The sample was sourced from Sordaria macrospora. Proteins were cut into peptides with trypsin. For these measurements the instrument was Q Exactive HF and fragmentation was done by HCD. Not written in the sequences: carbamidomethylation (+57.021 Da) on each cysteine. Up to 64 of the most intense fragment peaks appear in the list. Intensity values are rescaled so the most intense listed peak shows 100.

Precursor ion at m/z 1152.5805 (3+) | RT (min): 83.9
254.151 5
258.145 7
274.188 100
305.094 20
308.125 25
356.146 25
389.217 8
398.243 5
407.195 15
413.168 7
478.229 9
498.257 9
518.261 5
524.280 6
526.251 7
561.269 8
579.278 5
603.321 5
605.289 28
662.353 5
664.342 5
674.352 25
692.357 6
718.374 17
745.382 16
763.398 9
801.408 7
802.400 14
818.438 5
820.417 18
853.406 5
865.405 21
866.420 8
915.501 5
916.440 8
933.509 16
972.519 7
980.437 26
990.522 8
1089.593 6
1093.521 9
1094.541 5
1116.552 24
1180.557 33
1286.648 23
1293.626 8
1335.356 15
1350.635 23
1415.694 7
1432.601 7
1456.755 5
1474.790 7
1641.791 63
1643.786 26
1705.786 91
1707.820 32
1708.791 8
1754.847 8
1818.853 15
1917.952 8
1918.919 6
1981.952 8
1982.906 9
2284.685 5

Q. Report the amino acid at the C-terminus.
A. Arginine, i.e. R.

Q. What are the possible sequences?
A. SGYVATLAGLGVGASAVYLPEEGLSLDM(+15.99)LSEDVR
P(correct): 99%

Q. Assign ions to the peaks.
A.
mz,ion
274.19,y2
389.22,y3
518.26,y4
605.29,y5
718.37,y6
865.41,y7
980.44,y8
1093.52,y9
1180.56,y10
1293.63,y11
1350.64,y12
1705.79,y15
853.41,y15++
1818.85,y16
1981.95,y17
308.13,b3
407.20,b4
478.23,b5
579.28,b6
692.36,b7
763.40,b8
820.42,b9
933.51,b10
990.52,b11
1089.59,b12
1474.79,b17
801.41,y7-CH4SO
916.44,y8-CH4SO
1116.55,y10-CH4SO
1415.69,y13-CH4SO
1641.79,y15-CH4SO
1917.95,y17-CH4SO
561.27,b6-H2O
674.35,b7-H2O
745.38,b8-H2O
802.40,b9-H2O
915.50,b10-H2O
972.52,b11-H2O
1456.76,b17-H2O
258.15,internal SAV
356.15,internal PEE
413.17,internal PEEG
526.25,internal PEEGL

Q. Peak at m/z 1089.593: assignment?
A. m/z 1089.593 corresponds to b12, i.e. the first 12 residues (SGYVATLAGLGV), charge 1+.

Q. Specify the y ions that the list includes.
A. y2, y3, y4, y5, y6, y7, y8, y9, y10, y11, y12, y15, y16 and y17.

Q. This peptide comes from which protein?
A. ATP-dependent 6-phosphofructokinase (SMACR_01314, A0A8S8ZWE2), residues 638 to 671.

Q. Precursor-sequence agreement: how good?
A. The mass error is +0.6 ppm, as the calculated m/z is 1152.5799.